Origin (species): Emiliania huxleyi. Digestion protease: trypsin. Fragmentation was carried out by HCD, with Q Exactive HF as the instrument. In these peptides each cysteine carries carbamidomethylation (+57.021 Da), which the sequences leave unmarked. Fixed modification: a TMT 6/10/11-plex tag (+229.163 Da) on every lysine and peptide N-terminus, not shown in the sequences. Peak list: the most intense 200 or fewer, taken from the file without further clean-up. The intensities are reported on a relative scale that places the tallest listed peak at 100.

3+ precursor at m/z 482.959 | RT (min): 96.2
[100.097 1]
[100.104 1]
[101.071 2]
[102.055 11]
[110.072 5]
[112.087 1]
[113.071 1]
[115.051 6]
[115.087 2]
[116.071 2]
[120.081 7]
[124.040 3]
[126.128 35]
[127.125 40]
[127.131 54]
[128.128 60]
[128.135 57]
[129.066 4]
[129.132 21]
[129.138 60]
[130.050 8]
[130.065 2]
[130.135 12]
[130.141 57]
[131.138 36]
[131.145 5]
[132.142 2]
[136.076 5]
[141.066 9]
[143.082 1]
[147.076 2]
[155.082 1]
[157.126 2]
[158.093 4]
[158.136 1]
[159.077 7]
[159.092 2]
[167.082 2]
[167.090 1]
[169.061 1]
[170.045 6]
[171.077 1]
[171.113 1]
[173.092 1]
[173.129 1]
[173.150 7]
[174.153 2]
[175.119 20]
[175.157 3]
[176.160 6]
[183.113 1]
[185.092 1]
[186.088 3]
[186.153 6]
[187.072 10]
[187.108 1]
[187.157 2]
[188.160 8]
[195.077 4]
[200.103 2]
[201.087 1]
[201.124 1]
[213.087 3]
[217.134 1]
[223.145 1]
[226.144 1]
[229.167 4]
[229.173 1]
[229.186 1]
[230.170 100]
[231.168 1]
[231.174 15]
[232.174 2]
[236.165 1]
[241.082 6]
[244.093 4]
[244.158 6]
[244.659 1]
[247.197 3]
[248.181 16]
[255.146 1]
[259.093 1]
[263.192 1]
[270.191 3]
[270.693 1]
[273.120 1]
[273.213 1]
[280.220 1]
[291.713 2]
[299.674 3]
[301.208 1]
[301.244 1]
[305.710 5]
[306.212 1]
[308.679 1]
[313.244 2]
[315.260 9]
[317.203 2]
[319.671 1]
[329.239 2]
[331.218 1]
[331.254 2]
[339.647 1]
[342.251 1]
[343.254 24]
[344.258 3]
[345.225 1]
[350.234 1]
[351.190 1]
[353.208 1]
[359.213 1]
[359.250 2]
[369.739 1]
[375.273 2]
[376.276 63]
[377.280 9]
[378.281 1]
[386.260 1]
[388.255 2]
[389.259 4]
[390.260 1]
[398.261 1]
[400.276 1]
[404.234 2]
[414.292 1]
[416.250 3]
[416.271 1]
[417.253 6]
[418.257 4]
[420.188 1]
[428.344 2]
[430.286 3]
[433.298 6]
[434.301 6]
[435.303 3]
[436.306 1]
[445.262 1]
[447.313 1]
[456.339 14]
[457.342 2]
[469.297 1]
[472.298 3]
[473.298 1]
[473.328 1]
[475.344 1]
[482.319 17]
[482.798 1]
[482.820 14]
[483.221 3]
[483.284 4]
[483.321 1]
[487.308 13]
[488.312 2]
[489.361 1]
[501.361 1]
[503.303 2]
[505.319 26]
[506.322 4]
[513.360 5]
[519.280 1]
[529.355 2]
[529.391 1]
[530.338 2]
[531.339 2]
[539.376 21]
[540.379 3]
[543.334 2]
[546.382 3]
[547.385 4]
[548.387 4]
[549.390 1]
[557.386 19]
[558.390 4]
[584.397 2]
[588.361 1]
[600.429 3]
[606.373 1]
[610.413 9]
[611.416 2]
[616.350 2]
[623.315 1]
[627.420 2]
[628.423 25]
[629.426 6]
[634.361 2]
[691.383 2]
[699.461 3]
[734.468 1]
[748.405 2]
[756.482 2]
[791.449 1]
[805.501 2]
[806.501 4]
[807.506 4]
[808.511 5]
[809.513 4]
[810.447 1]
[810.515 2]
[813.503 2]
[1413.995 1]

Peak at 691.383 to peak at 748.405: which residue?
The distance between the peaks is 57.022, which fits the residue mass of glycine (G), 57.021.

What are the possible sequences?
{"LLTAAGGEEK": "99%"}

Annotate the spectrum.
ion	m/z
y1 +K	376.276
y2 +E	505.319
y3 +E	634.361
y4 +G	691.383
y5 +G	748.405
b1 +L	343.254
b2 +L	456.339
b3 +T	557.386
b4 +A	628.423
b5 +A	699.461
b6 +G	756.482
b7 +G	813.503
y1-NH3	359.250
y2-H2O	487.308
y2-H2O^2	244.158
y3-H2O	616.350
y3-H2O^2	308.679
b3-H2O	539.376
b4-H2O	610.413
a1	315.260
a2	428.344
a3	529.391
a4	600.429
internal-AGG	186.088
internal-AAG	200.103
internal-GGE	244.093
immonium E	102.055
cleaved tag	230.170
tag reporter	126.128
tag reporter	127.125
tag reporter	127.131
tag reporter	128.128
tag reporter	128.135
tag reporter	129.132
tag reporter	129.138
tag reporter	130.135
tag reporter	130.141
tag reporter	131.138
tag reporter	131.145
tag reporter 13C	132.142
cleaved tag 13C	231.174
cleaved tag 13C2	232.174
y2-H2O^2 13C	244.659
b1 13C	344.258
y1 13C	377.280
y1 13C2	378.281
b2 13C	457.342
y2-H2O 13C	488.312
y2 13C	506.322
b3-H2O 13C	540.379
b3 13C	558.390
b4-H2O 13C	611.416
b4 13C	629.426

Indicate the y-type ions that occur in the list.
y1, y2, y3, y4 and y5.

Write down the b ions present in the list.
b1, b2, b3, b4, b5, b6 and b7.

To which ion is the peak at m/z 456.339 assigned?
What appears at m/z 456.339 is b2, namely the first 2 residues (LL), charge 1+.